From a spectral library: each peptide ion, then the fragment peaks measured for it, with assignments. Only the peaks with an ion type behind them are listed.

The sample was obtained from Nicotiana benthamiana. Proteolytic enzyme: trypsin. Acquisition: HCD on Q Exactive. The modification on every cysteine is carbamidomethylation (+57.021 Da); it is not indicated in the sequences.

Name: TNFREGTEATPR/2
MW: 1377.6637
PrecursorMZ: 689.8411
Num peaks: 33
158.0925 10 y1-NH3
175.1196 36 y1
216.0982 36 b2
255.1456 76 y2-NH3
272.1722 38 y2
356.1903 7 y3-NH3
363.1669 8 b3
373.2190 10 y3
426.2473 6 y4-H2O
444.2576 76 y4
503.7366 7 b9++
519.2703 19 b4
573.2991 8 y5
573.7824 7 y10-NH3++
582.2921 12 y10++
620.3152 7 a5
630.8020 10 y11-NH3++
639.3160 12 y11++
648.3099 11 b5
674.3479 9 y6
680.8355 81 prec-H2O++
681.3318 100 prec-NH3++
731.3694 51 y7
842.4011 9 y8-H2O
860.4119 55 y8
907.4339 11 a8
935.4243 65 b8
999.4919 22 y9-NH3
1006.4605 22 b9
1079.5178 23 a10
1089.4906 16 b10-H2O
1107.5082 69 b10
1146.5552 23 y10-NH3
Probability correct: 0.99

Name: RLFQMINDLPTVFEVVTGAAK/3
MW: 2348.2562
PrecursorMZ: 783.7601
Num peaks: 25
171.1131 12 internal PT-CO
181.0967 8 internal PT-H2O
199.1066 10 internal PT
200.1396 10 y2-H2O
201.1240 9 y2-NH3
228.1344 14 internal IN
298.1763 7 internal PTV
329.1858 7 y4-NH3
447.2578 14 y5
474.2031 7 internal MIND
509.7644 6 b8++
545.3171 16 b4
546.3262 16 y6
609.8430 9 y12++
610.3447 12 y12++ isotope
645.3987 13 y7
676.3589 24 b5
774.4240 21 y8
789.4406 14 b6
921.5012 47 y9
1018.5105 100 b8
1121.6229 15 y11
1131.5895 54 b9
1200.6492 13 y12-H2O
1218.6731 43 y12
Probability correct: 0.99

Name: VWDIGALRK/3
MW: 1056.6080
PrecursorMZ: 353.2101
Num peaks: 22
159.0914 55 imm. W
201.1230 55 internal DI-CO
229.1177 5 internal DI
258.1605 11 a2
272.6815 6 y5++
274.1172 3 internal WD-CO
286.1512 4 b2
286.1849 2 y2-NH3
302.1130 24 internal WD
303.2136 5 y2
329.2232 9 y6++
386.7366 10 y7++
398.2493 4 internal GALR
399.2697 2 y3-NH3
401.1831 3 b3
471.2613 12 y8-NH3++
479.7769 12 y8++
487.3354 10 y4
527.3295 5 y5-NH3
544.3560 100 y5
657.4399 40 y6
772.4670 37 y7
Probability correct: 0.99

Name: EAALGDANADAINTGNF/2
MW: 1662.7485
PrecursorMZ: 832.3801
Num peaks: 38
159.0761 14 internal TG
166.0862 27 y1
172.0719 31 internal GN
173.0920 21 a2
183.0763 14 b2-H2O
185.1283 15 internal AL
188.1032 14 internal NT-CO
201.0871 38 b2
216.0979 49 internal NT
228.1348 26 internal IN
254.1135 24 b3-H2O
263.1023 35 y2-NH3
272.1238 100 b3
273.1196 34 internal NTG
280.1294 49 y2
337.1516 16 y3
357.1780 16 internal ALGD
357.2132 14 a4
367.1981 21 b4-H2O
372.1512 20 internal DANA
385.2091 17 b4
387.1622 25 internal NTGN
421.1726 14 y4-NH3
424.2190 16 b5-H2O
438.1971 23 y4
534.2291 21 y5-H2O
535.2132 27 y5-NH3
539.2473 34 b6-H2O
552.2418 26 y5
557.2579 15 b6
610.2840 22 b7-H2O
628.2917 17 b7
795.3641 27 b9-H2O
796.3512 17 b9-NH3
928.3963 24 b10
981.4186 17 b11-H2O
982.4156 33 b11-NH3
999.4357 52 b11
Probability correct: 0.99